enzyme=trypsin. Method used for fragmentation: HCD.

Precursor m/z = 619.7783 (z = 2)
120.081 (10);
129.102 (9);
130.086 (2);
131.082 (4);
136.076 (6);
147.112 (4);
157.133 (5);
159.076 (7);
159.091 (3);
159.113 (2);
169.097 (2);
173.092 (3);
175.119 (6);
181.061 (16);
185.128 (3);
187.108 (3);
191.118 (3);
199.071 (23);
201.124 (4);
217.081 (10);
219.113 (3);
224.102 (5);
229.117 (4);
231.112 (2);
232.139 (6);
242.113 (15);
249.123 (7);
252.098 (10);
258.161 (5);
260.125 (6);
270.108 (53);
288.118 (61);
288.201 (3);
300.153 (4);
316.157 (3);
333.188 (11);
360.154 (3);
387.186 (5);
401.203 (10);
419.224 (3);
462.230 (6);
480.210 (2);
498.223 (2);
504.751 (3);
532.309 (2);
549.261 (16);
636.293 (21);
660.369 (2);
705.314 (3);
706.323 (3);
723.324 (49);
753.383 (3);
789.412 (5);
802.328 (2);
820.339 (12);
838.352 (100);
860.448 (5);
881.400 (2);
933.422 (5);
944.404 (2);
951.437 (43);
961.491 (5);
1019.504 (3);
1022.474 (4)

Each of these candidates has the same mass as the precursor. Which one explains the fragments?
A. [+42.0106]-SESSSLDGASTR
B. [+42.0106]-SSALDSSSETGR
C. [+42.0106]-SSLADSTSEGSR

Choose B, [+42.0106]-SSALDSSSETGR. Compare the matched b and y ions: 1 for A, 13 for B and 7 for C.

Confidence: firm
Labelled peaks: 131.082 int SA-CO; 157.133 int AL-CO; 159.076 int SA; 175.119 y1; 185.128 int AL; 199.071 b2-H2O; 201.124 int LD-CO; 217.081 b2; 229.117 int LD; 232.139 y2; 260.125 a3; 270.108 b3-H2O; 288.118 b3; 300.153 int ALD; 333.188 y3; 387.186 int SALD; 401.203 b4; 462.230 y4; 498.223 b5-H2O; 549.261 y5; 636.293 y6; 705.314 y7-H2O; 723.324 y7; 820.339 y8-H2O; 838.352 y8; 933.422 y9-H2O; 951.437 y9; 1022.474 y10